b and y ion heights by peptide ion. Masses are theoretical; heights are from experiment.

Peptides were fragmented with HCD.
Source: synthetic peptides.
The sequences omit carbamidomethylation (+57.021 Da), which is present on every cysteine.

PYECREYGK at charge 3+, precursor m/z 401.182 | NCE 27
147.113	7	y1
204.134	8	y2
261.123	6	b2
326.674	1	y5(2+)
353.652	1	b5(2+)
367.198	7	y3
390.166	3	b3
406.690	16	y6(2+)
418.174	5	b6(2+)
471.211	31	y7(2+)
496.240	1	y4
499.705	3	b7(2+)
528.216	4	b8(2+)
552.743	100	y8(2+)
652.341	2	y5
812.372	9	y6
835.340	2	b6
941.415	4	y7

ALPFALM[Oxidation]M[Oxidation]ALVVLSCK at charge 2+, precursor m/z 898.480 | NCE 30
147.113	5	y1
185.128	6	b2
282.181	9	b3
307.143	15	y2
394.175	30	y3
429.250	14	b4
500.287	9	b5
507.260	29	y4
592.298	6	y10(2+)
606.328	25	y5
613.371	2	b6
648.840	2	y11(2+)
705.396	12	y6
757.893	3	y13(2+)
806.419	100	y14(2+)
818.480	12	y7
862.961	2	y15(2+)
889.518	11	y8
907.442	11	b8
978.479	3	b9
1036.553	11	y9
1183.588	13	y10
1296.672	10	y11
1367.709	10	y12

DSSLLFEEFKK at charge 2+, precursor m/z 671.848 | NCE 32
147.113	13	y1
203.066	17	b2
275.208	19	y2
290.098	32	b3
403.182	26	b4
414.219	2	y6(2+)
422.276	20	y3
470.761	8	y7(2+)
516.266	9	b5
527.303	9	y8(2+)
551.319	18	y4
570.819	15	y9(2+)
614.335	8	y10(2+)
663.335	7	b6
680.361	29	y5
792.377	1	b7
827.430	100	y6
921.420	1	b8
940.514	79	y7
1053.598	17	y8
1068.488	1	b9
1140.630	14	y9

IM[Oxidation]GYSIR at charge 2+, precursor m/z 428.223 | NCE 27
175.119	8	y1
261.127	9	b2
269.653	1	y4(2+)
288.203	3	y2
318.148	2	b3
371.681	11	y6(2+)
375.235	10	y3
481.212	1	b4
538.298	6	y4
595.320	100	y5
742.355	36	y6

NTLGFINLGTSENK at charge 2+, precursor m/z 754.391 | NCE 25
147.113	2	y1
216.098	37	b2
261.156	6	y2
329.182	16	b3
386.203	15	b4
390.198	3	y3
477.230	10	y4
488.259	4	y9(2+)
533.272	11	b5
561.793	2	y10(2+)
578.278	6	y5
590.304	1	y11(2+)
635.299	32	y6
646.356	6	b6
646.846	21	y12(2+)
697.370	4	y13(2+)
748.384	13	y7
760.399	2	b7
862.427	51	y8
873.483	4	b8
930.504	1	b9
975.511	43	y9
1031.552	1	b10
1118.584	1	b11
1122.579	25	y10
1179.600	100	y11
1247.627	1	b12
1292.684	29	y12
1361.670	1	b13